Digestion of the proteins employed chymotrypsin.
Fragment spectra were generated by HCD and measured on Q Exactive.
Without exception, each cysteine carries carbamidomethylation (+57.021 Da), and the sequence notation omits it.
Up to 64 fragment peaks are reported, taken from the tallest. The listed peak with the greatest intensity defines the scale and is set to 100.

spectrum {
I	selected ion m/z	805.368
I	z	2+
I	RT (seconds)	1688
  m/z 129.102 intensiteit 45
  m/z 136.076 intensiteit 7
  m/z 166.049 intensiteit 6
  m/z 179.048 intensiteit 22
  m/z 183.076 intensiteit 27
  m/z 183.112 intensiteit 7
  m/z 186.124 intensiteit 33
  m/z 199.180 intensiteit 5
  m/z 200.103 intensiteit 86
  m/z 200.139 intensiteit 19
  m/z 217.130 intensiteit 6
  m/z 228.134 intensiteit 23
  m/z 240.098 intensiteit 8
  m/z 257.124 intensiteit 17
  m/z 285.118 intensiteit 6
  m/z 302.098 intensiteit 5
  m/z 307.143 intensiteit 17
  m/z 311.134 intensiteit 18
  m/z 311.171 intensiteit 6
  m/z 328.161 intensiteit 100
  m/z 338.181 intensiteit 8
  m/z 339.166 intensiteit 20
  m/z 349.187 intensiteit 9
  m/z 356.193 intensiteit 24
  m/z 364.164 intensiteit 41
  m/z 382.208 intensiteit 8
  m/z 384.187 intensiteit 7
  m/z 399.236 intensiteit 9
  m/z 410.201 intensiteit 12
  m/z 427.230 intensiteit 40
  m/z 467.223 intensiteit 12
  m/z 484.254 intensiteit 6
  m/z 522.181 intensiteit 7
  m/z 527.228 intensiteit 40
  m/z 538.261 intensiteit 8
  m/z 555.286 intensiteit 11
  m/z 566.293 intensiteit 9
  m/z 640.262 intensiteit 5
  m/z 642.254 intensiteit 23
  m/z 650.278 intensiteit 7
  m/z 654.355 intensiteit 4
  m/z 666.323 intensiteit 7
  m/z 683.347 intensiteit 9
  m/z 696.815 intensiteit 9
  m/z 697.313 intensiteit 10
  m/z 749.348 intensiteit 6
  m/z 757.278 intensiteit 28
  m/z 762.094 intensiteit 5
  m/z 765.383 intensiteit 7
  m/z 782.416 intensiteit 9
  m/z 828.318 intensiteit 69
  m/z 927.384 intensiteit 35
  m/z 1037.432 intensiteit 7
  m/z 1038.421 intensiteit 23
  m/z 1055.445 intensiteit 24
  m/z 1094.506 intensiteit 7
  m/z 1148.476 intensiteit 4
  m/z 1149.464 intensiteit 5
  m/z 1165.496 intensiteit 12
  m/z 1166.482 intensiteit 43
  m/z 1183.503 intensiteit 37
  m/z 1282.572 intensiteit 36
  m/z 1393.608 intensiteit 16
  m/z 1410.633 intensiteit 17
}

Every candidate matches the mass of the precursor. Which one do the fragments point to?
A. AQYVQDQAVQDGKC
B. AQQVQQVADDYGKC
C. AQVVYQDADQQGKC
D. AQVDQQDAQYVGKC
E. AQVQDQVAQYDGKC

Which one? B, AQQVQQVADDYGKC. Number of matched b and y ions: 5 for A, 18 for B, 5 for C, 5 for D and 8 for E.

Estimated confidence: 99%
Ion assignments: 136.076 imm. Y, 179.048 y1, 183.076 b2-17, 186.124 internal GK, 200.103 b2, 200.139 internal QV-28, 228.134 internal QV, 257.124 internal QQ, 302.098 internal ADD, 307.143 y2, 311.134 b3-17, 328.161 b3, 349.187 internal YGK, 356.193 internal QQV, 364.164 y3, 399.236 a4, 410.201 b4-17, 427.230 b4, 484.254 internal QQVQ, 527.228 y4, 538.261 b5-17, 555.286 b5, 642.254 y5, 666.323 b6-17, 683.347 b6, 696.815 y12-18^2, 697.313 y12-18^2 isotope, 757.278 y6, 765.383 b7-17, 782.416 b7, 828.318 y7, 927.384 y8, 1037.432 y9-18, 1038.421 y9-17, 1055.445 y9, 1165.496 y10-18, 1166.482 y10-17, 1183.503 y10, 1282.572 y11, 1393.608 y12-17, 1410.633 y12